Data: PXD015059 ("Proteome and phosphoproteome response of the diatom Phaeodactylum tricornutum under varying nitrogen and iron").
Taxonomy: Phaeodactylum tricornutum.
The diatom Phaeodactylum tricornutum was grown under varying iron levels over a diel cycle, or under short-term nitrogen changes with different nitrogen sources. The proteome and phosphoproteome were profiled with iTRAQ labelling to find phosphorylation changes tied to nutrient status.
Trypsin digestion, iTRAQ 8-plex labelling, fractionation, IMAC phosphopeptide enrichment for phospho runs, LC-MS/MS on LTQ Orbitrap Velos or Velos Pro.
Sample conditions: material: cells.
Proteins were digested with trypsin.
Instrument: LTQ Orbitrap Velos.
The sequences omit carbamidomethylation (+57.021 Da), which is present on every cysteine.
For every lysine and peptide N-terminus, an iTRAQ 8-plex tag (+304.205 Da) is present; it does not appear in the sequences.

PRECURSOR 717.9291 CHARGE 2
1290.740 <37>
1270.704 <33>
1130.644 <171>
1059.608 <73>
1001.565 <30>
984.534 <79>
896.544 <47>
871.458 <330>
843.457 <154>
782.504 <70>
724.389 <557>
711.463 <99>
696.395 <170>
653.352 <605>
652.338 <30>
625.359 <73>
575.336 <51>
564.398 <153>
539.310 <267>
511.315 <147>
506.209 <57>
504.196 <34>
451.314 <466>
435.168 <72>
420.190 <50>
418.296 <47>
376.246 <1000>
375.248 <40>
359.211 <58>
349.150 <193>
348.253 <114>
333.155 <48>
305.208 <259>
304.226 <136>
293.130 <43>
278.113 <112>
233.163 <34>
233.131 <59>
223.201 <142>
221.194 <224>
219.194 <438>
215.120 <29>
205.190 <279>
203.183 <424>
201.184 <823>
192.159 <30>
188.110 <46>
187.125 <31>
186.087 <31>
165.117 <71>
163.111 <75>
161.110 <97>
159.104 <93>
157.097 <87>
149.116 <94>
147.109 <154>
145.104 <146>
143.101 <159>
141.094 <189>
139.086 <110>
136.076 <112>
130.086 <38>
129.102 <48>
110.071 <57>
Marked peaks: {"451.314": "y1 +K", "564.398": "y2 +L", "711.463": "y3 +F", "782.504": "y4 +A", "896.544": "y5 +N", "1059.608": "y6 +Y", "376.246": "b1 +A", "539.310": "b2 +Y", "653.352": "b3 +N", "724.389": "b4 +A", "871.458": "b5 +F", "984.534": "b6 +L", "348.253": "a1", "511.315": "a2", "625.359": "a3", "696.395": "a4", "843.457": "a5", "186.087": "NA internal", "278.113": "YN internal", "333.155": "NAF internal", "349.150": "YNA internal", "136.076": "imm Y", "305.208": "whole tag"}
Matches:
- AYNAFLK [almost certain]
Modifications: only the fixed ones | Molecular formula: C54[13C]14H107N15[15N]2O16 | Precursor mass error: -3.9 ppm | Bonds covered: 6 of 6 | Source protein: 50S ribosomal protein L10 (PTTT1_LOCUS21733, A0A8J9X294) | Position in protein: 100-106 | Species: Phaeodactylum tricornutum